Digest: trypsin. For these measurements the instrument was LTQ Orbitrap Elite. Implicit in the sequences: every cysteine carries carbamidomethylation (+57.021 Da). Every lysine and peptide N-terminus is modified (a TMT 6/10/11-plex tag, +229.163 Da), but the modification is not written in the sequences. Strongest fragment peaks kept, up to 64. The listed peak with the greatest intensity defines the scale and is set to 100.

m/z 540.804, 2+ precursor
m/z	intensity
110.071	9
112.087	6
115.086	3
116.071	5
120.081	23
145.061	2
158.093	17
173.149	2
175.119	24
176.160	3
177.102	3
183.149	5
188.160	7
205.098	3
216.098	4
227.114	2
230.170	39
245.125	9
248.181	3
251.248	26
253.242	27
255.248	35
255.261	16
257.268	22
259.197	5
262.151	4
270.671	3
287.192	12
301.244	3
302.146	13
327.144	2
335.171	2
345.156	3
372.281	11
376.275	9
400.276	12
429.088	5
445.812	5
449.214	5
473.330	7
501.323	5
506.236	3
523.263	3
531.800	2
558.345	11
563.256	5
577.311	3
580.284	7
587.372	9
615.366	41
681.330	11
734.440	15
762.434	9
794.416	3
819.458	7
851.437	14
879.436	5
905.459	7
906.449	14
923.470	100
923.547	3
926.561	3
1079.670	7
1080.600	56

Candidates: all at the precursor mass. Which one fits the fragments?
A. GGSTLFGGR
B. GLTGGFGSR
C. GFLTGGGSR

Result: B, GLTGGFGSR. Count the b and y ions that match: 3 for A, 13 for B and 6 for C.

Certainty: 0.99
Assigned peaks: 112.09 is imm. R-NH3 | 120.08 is imm. F | 158.09 is y1-NH3+ | 175.12 is y1+ | 216.10 is int. TGG | 230.17 is cleaved tag | 245.13 is y2-NH3+ | 259.20 is a1+ | 262.15 is y2+ | 287.19 is b1+ | 302.15 is y3-NH3+ | 372.28 is a2+ | 400.28 is b2+ | 449.21 is y4-NH3+ | 473.33 is a3+ | 501.32 is b3+ | 506.24 is y5-NH3+ | 523.26 is y5+ | 531.80 is precursor-H2O++ | 558.35 is b4+ | 563.26 is y6-NH3+ | 580.28 is y6+ | 587.37 is a5+ | 615.37 is b5+ | 681.33 is y7+ | 734.44 is a6+ | 762.43 is b6+ | 794.42 is y8+ | 819.46 is b7+ | 1080.60 is precursor+